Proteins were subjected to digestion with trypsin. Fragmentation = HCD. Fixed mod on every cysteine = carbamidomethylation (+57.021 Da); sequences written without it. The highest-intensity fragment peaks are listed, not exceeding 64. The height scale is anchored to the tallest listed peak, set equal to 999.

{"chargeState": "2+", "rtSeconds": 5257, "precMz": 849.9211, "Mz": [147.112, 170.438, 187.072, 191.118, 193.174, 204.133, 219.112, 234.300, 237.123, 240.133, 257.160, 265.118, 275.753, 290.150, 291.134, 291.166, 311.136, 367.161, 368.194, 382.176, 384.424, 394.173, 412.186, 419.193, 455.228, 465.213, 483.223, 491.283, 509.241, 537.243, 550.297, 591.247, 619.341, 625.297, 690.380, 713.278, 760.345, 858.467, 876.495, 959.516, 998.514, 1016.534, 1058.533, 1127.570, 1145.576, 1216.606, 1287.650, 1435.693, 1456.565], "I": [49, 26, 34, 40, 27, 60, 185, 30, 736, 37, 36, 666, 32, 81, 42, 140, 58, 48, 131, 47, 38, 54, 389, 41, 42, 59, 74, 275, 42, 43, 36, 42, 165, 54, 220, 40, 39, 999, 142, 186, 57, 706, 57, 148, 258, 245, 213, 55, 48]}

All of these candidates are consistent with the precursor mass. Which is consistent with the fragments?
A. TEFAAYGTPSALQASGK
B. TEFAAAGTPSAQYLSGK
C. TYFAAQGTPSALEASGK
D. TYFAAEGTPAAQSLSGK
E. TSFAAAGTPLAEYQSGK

Option D. Matching b and y ions: 6 for A, 3 for B, 9 for C, 15 for D and 3 for E.

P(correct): 99%
Fragment annotation: 147.112 = y1, 204.133 = y2, 291.166 = y3, 491.283 = y5, 619.341 = y6, 690.380 = y7, 858.467 = y9, 959.516 = y10, 1016.534 = y11, 1145.576 = y12, 1216.606 = y13, 1287.650 = y14, 265.118 = b2, 412.186 = b3, 483.223 = b4, 998.514 = y11-H2O, 1127.570 = y12-H2O, 394.173 = b3-H2O, 465.213 = b4-H2O, 237.123 = a2, 455.228 = a4, 187.072 = int EG, 191.118 = int FA-CO, 219.112 = int FA, 240.133 = int PAA, 290.150 = int FAA, 311.136 = int YF, 368.194 = int PAAQ, 382.176 = int YFA, 419.193 = int FAAE